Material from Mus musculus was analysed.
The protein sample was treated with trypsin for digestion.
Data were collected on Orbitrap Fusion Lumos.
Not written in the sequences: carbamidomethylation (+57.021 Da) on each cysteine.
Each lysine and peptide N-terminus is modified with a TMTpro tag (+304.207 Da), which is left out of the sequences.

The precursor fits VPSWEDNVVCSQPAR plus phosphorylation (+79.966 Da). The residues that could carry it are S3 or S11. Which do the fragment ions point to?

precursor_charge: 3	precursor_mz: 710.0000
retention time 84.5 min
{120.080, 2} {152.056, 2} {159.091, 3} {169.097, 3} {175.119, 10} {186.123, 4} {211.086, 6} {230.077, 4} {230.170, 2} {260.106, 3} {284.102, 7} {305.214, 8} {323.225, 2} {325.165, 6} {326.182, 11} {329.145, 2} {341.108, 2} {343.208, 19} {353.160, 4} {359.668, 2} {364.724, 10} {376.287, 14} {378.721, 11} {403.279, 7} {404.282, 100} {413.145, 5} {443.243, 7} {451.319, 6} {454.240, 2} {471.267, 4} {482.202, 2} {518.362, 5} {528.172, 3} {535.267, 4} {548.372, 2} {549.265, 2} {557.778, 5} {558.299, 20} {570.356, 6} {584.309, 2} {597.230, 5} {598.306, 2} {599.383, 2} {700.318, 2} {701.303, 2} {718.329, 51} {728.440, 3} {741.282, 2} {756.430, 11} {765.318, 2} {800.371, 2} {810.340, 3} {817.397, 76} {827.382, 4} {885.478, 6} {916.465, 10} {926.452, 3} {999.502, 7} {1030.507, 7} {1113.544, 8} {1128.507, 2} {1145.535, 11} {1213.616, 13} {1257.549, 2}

The site is S3, and the peptide is written VPS[+79.9663]WEDNVVCSQPAR. The ions y5 at 558.299, y6 at 718.329 and y7 at 817.397 fit S3 and not S11.

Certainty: 0.99
Identified fragments: 159.091 (Imm-W); 169.097 (int(PA)); 175.119 (y1); 230.077 (int(DN)); 260.106 (int(VC)); 305.214 (whole tag); 326.182 (y3-NH3); 329.145 (int(DNV)); 343.208 (y3); 359.668 (y6^2); 376.287 (a1); 404.282 (b1); 454.240 (y4-NH3); 471.267 (y4); 558.299 (y5); 570.356 (b3-H3PO4); 700.318 (y6-H2O); 701.303 (y6-NH3); 718.329 (y6); 756.430 (b4-H3PO4); 800.371 (y7-NH3); 817.397 (y7); 885.478 (b5-H3PO4); 916.465 (y8); 1030.507 (y9); 1128.507 (y10-NH3); 1145.535 (y10); 1213.616 (b8-H3PO4); 1257.549 (y11-NH3)